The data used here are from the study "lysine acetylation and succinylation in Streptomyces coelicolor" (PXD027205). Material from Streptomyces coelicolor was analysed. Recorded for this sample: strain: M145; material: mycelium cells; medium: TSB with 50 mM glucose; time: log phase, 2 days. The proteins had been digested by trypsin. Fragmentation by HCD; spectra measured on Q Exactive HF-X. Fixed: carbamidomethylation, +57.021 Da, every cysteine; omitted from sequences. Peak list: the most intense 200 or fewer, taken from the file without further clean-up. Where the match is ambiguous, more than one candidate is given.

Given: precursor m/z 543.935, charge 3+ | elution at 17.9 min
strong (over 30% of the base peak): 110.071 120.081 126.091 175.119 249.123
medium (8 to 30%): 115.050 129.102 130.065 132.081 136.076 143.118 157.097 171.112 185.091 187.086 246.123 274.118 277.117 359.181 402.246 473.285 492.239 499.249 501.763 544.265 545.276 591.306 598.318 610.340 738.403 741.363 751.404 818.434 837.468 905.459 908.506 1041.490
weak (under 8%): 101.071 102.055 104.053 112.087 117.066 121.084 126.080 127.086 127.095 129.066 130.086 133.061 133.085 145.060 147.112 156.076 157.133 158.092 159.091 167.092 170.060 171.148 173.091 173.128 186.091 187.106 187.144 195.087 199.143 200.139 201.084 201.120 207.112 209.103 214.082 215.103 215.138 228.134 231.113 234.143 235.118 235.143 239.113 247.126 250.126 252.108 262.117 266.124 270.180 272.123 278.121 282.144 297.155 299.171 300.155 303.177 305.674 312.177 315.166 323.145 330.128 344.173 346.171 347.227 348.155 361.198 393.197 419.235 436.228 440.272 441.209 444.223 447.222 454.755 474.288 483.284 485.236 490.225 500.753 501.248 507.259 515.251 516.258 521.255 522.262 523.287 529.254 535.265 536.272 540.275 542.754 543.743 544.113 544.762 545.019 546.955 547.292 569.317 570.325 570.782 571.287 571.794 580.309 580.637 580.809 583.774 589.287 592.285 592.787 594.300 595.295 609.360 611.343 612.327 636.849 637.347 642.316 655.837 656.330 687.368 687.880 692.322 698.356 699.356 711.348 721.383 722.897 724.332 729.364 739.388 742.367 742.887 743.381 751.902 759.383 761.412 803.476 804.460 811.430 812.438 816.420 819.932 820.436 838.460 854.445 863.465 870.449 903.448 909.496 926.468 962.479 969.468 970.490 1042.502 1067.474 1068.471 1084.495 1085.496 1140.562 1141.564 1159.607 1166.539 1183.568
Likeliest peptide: not identified